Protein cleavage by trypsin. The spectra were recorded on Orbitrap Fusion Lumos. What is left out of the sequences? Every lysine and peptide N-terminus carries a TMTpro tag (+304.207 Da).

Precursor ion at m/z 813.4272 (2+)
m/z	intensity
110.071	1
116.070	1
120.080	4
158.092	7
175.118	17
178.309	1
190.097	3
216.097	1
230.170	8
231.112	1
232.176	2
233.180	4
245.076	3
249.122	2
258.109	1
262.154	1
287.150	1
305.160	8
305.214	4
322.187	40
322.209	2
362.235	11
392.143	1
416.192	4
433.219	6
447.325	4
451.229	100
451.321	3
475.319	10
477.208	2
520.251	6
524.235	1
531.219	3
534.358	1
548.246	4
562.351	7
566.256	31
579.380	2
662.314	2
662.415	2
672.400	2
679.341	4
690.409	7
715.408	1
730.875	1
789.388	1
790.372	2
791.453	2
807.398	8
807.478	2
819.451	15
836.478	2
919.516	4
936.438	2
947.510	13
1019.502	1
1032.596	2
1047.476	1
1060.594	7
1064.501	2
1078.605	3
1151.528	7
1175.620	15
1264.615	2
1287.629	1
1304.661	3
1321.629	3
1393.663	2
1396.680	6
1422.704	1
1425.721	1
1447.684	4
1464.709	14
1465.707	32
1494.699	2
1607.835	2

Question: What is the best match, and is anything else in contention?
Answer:
1. GLSQEQLN[Deamidated]EFR, confident

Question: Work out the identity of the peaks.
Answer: [(175.12, "y1+"), (322.19, "y2+"), (451.23, "y3+"), (566.26, "y4+"), (679.34, "y5+"), (807.40, "y6+"), (936.44, "y7+"), (1064.50, "y8+"), (1151.53, "y9+"), (1264.62, "y10+"), (362.24, "b1+"), (475.32, "b2+"), (562.35, "b3+"), (690.41, "b4+"), (819.45, "b5+"), (947.51, "b6+"), (1060.59, "b7+"), (1175.62, "b8+"), (1304.66, "b9+"), (158.09, "y1-NH3+"), (305.16, "y2-NH3+"), (433.22, "y3-H2O+"), (548.25, "y4-H2O+"), (662.31, "y5-NH3+"), (789.39, "y6-H2O+"), (790.37, "y6-NH3+"), (1047.48, "y8-NH3+"), (524.24, "y8-NH3++"), (672.40, "b4-H2O+"), (1287.63, "b9-NH3+"), (447.33, "a2+"), (534.36, "a3+"), (662.42, "a4+"), (791.45, "a5+"), (919.52, "a6+"), (1032.60, "a7+"), (216.10, "SQ internal"), (245.08, "N[Deamidated]E internal"), (258.11, "QE internal"), (392.14, "N[Deamidated]EF internal"), (120.08, "Imm-F"), (305.21, "intact tag")]

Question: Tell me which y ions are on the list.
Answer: y1, y2, y3, y4, y5, y6, y7, y8, y9 and y10.

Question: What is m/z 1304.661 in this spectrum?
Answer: Assignment for m/z 1304.661: b9+, i.e. the first 9 residues (GLSQEQLNE), charge 1+.